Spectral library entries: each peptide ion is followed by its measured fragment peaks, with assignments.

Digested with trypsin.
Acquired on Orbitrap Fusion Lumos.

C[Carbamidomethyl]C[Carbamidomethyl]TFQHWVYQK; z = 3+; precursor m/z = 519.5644
[101.0705, 18] Q immonium
[102.0006, 7]
[104.0534, 4]
[110.0711, 50] H immonium
[113.2001, 3]
[116.0163, 12]
[120.0807, 54] F immonium
[129.0665, 4]
[129.1021, 53] y1-H2O
[130.0645, 8]
[130.0860, 20] y1-NH3
[133.0428, 45] a1
[134.0265, 5]
[136.0757, 42] Y immonium
[139.0496, 16]
[143.1176, 5]
[147.1130, 44] y1
[157.1324, 7]
[159.0910, 36] W immonium
[161.0374, 15]
[165.1016, 5]
[178.0643, 58]
[181.0968, 7]
[204.0772, 5]
[213.0319, 8]
[218.1498, 6]
[221.1282, 18] int. TF-CO
[233.1646, 73]
[233.6711, 5]
[240.1337, 13]
[249.1225, 11] int. TF
[257.1612, 13] y2-H2O
[258.1423, 27] y2-NH3
[261.1600, 21]
[275.1724, 13] y2
[276.0485, 11]
[286.1552, 7] int. WV
[292.1295, 15] int. YQ
[296.1519, 7] int. HW-CO
[314.0785, 6]
[321.0688, 18] b2
[324.1455, 13] int. HW
[349.1905, 12]
[391.1980, 7] int. VYQ
[399.2066, 8]
[403.1954, 5]
[403.6574, 7]
[417.6543, 9] b6++
[422.1173, 16] b3
[423.2140, 6] int. HWV
[430.7248, 11] y6++
[438.2309, 40] y3
[510.7001, 9] b7++
[511.1956, 11]
[514.2401, 7] int. TFQH
[535.2588, 22]
[537.3035, 34] y4
[560.2349, 8] b8++
[618.8123, 20] y9++
[629.3268, 7]
[650.2789, 32]
[674.2678, 6]
[679.2266, 7] b5-H2O
[690.8203, 8]
[698.8259, 9] y10++
[700.3195, 12]
[723.3757, 45] y5
[761.3140, 18]
[779.3222, 100]
[799.3887, 20]
[816.3026, 6] b6-H2O
[835.3077, 6]
[860.4431, 29] y6
[926.3865, 57]
[962.4562, 9]
[970.4877, 28]
[992.3892, 19]
[1048.4404, 7]
[1121.1794, 6]
[1135.5636, 13] y8
ID confidence: very high

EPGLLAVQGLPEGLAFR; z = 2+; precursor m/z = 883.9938
[133.6319, 3]
[143.1177, 28]
[144.4497, 3]
[155.0809, 9] int. PG
[172.1075, 4]
[175.1183, 13] y1
[175.1348, 4]
[199.1072, 6] a2
[209.0918, 15] b2-H2O
[238.1177, 4]
[261.8444, 4]
[261.8940, 3]
[268.1643, 17] int. PGL
[284.1239, 12] b3
[322.1845, 4] y2
[351.2019, 81]
[353.2547, 8]
[355.2341, 4] int. GLLA
[356.1905, 5] int. AVQG
[369.2139, 8] a4
[379.1968, 65] b4-H2O
[381.2512, 8] int. PGLL
[393.2226, 5] y3
[397.2087, 11] b4
[452.2912, 7]
[453.6489, 4]
[464.2850, 10]
[468.2431, 6] int. PEGLA
[482.2981, 8] a5
[492.2812, 48] b5-H2O
[510.2903, 6] b5
[563.3234, 51] y5
[581.3264, 7] b6
[662.3968, 5]
[772.4045, 9] y7-NH3
[789.4232, 75] y7
[902.5121, 15] y8
[959.5295, 79] y9
[1069.5822, 4] y10-H2O
[1070.5627, 26] y10-NH3
[1087.5872, 88] y10
[1186.6547, 67] y11
[1188.6721, 8]
[1219.4819, 4]
[1257.6895, 100] y12
[1259.6835, 7]
[1370.7751, 21] y13
ID confidence: very high